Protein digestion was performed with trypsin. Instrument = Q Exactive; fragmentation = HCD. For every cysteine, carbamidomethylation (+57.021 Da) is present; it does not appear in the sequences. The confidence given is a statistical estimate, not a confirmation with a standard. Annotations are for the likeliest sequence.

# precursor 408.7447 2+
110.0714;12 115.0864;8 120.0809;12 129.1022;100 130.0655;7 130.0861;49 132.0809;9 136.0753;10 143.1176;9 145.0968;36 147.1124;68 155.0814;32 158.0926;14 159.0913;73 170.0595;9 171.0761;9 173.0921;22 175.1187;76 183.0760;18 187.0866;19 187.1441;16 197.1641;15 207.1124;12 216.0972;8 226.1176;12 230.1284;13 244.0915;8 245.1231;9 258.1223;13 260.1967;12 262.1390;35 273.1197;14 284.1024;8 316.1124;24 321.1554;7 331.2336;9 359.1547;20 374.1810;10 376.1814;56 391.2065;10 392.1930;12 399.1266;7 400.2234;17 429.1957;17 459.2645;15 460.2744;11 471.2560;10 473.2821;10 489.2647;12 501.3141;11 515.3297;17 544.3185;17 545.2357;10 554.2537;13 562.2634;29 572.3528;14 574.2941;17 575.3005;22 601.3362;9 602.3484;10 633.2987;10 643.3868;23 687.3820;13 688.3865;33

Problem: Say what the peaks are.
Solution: 129.10 = y(1)-H2O, 130.09 = y(1)-NH3, 147.11 = y(1), 260.20 = y(2), 331.23 = y(3), 460.27 = y(4), 575.30 = y(5), 688.39 = y(6)

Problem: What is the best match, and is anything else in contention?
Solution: KLDEALK, 99%

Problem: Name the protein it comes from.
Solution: Uncharacterized protein (BJF96_g6645, A0AA44WEM5), residues 90 to 96 (shared; other genes: 1).